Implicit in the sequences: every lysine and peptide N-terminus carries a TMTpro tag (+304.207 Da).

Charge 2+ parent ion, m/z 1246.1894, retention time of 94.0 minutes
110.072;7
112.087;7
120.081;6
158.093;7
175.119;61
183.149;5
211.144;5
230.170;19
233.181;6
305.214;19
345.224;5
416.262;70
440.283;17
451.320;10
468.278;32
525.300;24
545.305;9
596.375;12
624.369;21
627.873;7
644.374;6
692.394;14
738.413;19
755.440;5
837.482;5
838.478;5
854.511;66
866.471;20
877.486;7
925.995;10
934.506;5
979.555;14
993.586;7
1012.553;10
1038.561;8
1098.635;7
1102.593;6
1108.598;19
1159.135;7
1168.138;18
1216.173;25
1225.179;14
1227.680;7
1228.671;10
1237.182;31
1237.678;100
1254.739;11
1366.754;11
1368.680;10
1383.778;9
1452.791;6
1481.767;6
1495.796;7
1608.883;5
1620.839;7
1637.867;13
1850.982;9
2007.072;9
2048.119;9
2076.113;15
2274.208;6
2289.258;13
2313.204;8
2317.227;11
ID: YGVNQLEEMLRPLVEAGLR
How sure: 99%
PTMs: only the fixed ones
Protein match: Delta-aminolevulinic acid dehydratase (Alad, P10518)
Position in protein: 56-74
Protein's organism: Mus musculus
Measured neutral mass: 2490.364 Da
Annotated peaks: [(112.09, "imm(R-NH3)"), (158.09, "y1-NH3"), (175.12, "y1"), (183.15, "int. PL-CO"), (211.14, "int. PL"), (305.21, "whole tag"), (345.22, "y3"), (416.26, "y4"), (440.28, "a1"), (468.28, "b1"), (525.30, "b2"), (545.31, "y5"), (596.38, "a3"), (624.37, "b3"), (627.87, "y11^2"), (644.37, "y6"), (692.39, "y12^2"), (738.41, "b4"), (837.48, "y8-NH3"), (838.48, "a5"), (854.51, "y8"), (866.47, "b5"), (877.49, "y15^2"), (926.00, "y16-NH3^2"), (934.51, "y16^2"), (979.56, "b6"), (993.59, "y9-NH3"), (1012.55, "y18^2"), (1038.56, "b15^2"), (1102.59, "b17^2"), (1108.60, "b7"), (1159.14, "b18^2"), (1237.18, "prec-H2O^2"), (1237.68, "prec-NH3^2"), (1254.74, "y11"), (1366.75, "y12-NH3"), (1368.68, "b9"), (1383.78, "y12"), (1481.77, "b10"), (1495.80, "y13-NH3"), (1608.88, "y14-NH3"), (1620.84, "b11-NH3"), (1637.87, "b11"), (1850.98, "y16-NH3"), (2007.07, "y18-NH3"), (2048.12, "a15"), (2076.11, "b15")]

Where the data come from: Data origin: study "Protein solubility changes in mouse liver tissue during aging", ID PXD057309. organism=Mus musculus. The study examines how protein solubility changes in mouse liver with age, profiling soluble and insoluble (insolubilome) protein fractions. Liver tissue fractions from mice of different ages were TMT 18-plex labelled, pooled and fractionated, so each run holds all conditions. Enzyme used for proteolysis: trypsin. Instrument: Orbitrap Exploris 480 (fragmentation by HCD).